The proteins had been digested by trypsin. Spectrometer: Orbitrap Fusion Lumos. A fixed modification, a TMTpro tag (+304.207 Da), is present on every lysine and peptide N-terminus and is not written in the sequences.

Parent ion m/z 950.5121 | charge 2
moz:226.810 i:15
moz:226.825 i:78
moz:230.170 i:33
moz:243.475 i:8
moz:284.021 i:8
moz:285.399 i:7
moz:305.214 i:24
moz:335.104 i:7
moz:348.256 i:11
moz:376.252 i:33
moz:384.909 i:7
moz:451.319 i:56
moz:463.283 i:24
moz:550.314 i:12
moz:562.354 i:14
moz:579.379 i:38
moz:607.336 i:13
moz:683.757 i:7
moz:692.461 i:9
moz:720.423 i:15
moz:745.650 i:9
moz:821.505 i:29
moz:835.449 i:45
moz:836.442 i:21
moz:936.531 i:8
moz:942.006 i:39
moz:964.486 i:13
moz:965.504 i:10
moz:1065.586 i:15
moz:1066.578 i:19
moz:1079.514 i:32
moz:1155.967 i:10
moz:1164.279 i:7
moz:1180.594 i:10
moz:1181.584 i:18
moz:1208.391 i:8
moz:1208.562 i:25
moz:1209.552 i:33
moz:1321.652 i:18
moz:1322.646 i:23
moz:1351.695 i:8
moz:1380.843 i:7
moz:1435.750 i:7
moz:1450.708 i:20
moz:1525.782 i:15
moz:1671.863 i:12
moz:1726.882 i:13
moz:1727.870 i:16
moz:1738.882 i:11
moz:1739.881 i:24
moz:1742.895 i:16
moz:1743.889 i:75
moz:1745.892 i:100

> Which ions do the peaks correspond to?
451.319 y1+, 579.379 y2+, 692.461 y3+, 821.505 y4+, 936.531 y5+, 1065.586 y6+, 1180.594 y7+, 376.252 b1+, 463.283 b2+, 550.314 b3+, 607.336 b4+, 720.423 b5+, 835.449 b6+, 964.486 b7+, 1079.514 b8+, 1208.562 b9+, 1321.652 b10+, 562.354 y2-NH3+, 348.256 a1+, 942.006 parent-NH3++, 305.214 cleaved tag, 1322.646 b10+ isotope

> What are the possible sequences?
ASSGLN(deam)EDEIQK
Certainty: very strong

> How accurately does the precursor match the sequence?
The error is +0.7 ppm relative to the theoretical m/z of 950.5114.

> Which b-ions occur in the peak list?
b1, b2, b3, b4, b5, b6, b7, b8, b9 and b10.